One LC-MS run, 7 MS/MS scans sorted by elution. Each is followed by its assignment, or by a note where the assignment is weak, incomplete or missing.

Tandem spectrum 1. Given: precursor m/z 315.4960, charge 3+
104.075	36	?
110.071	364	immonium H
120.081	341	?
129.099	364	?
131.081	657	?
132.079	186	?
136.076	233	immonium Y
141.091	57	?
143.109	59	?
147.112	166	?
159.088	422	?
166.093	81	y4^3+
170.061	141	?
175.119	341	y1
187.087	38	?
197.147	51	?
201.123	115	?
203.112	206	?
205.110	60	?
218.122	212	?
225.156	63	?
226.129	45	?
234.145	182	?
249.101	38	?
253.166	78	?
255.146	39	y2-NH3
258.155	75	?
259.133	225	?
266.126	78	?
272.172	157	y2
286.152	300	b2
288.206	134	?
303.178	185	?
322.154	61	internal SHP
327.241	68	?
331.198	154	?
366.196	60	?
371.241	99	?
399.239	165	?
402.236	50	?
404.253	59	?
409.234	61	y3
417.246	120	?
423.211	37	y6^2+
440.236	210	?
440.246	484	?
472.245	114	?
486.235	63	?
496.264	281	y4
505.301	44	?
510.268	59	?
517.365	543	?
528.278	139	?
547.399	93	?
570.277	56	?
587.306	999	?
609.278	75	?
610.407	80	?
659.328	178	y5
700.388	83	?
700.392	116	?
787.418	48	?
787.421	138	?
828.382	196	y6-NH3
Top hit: VWYSHPR (confidence 99%)
Modifications: none
Elemental formula: C45H61N13O10
Calculated monoisotopic mass: 943.4664 Da
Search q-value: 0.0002

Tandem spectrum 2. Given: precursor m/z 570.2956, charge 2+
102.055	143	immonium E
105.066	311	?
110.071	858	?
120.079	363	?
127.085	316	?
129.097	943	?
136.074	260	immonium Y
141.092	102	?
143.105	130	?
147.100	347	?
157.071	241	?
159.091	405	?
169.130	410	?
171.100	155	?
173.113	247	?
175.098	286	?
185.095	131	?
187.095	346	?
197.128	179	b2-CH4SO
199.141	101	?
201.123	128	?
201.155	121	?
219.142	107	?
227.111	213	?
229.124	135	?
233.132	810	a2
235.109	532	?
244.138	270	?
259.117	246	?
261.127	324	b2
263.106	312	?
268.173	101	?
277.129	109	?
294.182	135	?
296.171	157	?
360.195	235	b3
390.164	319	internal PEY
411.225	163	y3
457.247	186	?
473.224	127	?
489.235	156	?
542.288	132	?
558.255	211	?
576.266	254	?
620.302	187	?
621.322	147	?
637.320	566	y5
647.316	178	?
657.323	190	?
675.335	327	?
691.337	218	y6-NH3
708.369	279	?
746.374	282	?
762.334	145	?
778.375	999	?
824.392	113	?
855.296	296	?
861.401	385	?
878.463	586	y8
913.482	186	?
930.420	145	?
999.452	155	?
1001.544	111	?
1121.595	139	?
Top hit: M(ox)IVAAPEYTK picked at isotope +1 (confidence 99%)
Modifications: oxidation on M1
Elemental formula: C51H83N11O16S
Calculated monoisotopic mass: 1137.5740 Da
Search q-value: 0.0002

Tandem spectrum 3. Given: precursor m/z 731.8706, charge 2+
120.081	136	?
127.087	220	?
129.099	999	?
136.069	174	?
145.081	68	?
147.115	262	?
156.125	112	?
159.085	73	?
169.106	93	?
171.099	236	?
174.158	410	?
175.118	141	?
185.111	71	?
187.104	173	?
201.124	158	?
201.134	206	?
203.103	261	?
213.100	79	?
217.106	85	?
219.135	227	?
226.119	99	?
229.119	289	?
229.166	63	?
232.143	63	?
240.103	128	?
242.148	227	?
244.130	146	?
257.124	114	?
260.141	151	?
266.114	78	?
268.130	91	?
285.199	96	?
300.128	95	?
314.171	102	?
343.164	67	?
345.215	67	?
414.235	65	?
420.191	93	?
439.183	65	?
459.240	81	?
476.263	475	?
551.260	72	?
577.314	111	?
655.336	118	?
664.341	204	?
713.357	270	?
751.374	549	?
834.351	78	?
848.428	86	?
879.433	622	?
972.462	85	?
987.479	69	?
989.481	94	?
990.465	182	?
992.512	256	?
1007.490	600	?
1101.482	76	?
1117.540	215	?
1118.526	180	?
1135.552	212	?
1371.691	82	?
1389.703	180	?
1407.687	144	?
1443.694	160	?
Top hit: unknown

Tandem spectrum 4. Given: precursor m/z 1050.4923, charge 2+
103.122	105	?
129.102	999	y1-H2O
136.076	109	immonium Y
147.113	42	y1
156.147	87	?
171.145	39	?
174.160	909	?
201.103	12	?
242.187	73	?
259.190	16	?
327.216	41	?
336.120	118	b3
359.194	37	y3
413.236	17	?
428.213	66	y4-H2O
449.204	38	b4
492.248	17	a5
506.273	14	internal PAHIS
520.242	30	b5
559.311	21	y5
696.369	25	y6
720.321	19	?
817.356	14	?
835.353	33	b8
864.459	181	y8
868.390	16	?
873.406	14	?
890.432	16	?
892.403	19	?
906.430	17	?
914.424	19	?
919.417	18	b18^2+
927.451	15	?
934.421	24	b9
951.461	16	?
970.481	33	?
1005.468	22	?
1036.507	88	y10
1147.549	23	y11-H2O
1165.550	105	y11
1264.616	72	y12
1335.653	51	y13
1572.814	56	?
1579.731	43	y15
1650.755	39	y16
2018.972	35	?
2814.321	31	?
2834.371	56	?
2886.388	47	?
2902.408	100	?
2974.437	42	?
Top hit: DGYLAEDAVEGDPAHISPDK picked at isotope +1 (confidence 90%)
Modifications: none
Elemental formula: C90H135N23O35
Calculated monoisotopic mass: 2097.9491 Da
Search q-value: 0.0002

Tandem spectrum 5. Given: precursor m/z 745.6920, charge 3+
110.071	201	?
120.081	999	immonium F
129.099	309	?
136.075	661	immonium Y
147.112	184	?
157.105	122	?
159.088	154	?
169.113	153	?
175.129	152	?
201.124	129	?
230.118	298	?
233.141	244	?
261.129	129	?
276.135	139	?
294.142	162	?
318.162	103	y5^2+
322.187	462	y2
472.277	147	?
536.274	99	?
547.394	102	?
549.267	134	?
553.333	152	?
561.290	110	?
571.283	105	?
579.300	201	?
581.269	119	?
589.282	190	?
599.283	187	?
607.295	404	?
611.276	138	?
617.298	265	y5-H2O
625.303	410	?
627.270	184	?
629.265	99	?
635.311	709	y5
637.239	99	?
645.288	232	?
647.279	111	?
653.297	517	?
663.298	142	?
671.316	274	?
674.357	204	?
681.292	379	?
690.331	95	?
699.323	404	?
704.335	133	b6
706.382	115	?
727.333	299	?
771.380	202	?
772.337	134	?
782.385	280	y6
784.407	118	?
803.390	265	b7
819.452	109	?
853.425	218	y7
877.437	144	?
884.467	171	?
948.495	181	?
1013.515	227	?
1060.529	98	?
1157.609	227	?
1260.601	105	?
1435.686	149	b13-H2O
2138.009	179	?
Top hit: FIEDAQVLYSSEAFPTN(deam)FR (confidence 85%)
Modifications: deamidation on N17
Elemental formula: C103H147N23O33
Calculated monoisotopic mass: 2234.0532 Da
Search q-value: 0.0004

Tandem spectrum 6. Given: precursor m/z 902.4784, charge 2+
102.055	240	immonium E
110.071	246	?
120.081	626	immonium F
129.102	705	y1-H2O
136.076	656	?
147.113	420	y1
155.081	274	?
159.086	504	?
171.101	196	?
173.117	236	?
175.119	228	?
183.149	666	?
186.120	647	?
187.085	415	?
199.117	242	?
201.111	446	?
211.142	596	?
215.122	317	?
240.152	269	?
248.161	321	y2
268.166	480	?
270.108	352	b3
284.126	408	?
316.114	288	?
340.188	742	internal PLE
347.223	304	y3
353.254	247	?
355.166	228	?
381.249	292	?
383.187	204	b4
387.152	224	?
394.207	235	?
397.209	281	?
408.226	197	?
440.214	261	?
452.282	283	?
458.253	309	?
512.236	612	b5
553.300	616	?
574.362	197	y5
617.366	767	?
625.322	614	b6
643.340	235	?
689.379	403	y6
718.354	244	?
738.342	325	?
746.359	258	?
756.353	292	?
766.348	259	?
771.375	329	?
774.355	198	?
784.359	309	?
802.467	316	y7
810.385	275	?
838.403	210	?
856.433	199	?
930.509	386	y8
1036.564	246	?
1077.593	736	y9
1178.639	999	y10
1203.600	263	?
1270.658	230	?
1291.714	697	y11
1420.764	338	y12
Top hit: GDPLELTFQLDNIVTK picked at isotope +1 (confidence 99%)
Modifications: none
Elemental formula: C81H131N19O27
Calculated monoisotopic mass: 1801.9462 Da
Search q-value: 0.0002

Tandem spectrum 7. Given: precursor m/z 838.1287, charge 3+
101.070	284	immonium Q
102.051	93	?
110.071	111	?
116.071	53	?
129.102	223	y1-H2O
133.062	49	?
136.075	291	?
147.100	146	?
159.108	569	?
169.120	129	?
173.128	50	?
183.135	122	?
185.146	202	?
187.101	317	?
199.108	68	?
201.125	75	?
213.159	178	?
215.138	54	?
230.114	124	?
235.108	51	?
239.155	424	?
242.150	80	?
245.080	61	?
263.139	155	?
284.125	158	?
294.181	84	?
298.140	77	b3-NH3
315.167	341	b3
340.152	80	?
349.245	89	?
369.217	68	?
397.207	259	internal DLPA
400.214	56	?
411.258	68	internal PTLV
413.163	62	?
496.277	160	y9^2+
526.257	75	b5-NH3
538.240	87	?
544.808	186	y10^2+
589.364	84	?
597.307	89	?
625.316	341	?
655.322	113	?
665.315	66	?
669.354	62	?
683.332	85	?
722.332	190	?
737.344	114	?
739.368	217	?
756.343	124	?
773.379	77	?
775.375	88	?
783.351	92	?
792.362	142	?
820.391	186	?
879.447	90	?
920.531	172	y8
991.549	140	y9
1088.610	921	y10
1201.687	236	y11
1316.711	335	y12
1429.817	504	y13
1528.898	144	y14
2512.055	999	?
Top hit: SVQLDEPTLVLDLPAEVQAAFKK picked at isotope +1 (confidence 90%)
Modifications: none
Elemental formula: C114H187N27O36
Calculated monoisotopic mass: 2510.3632 Da
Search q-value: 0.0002

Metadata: Enzyme used for proteolysis: trypsin.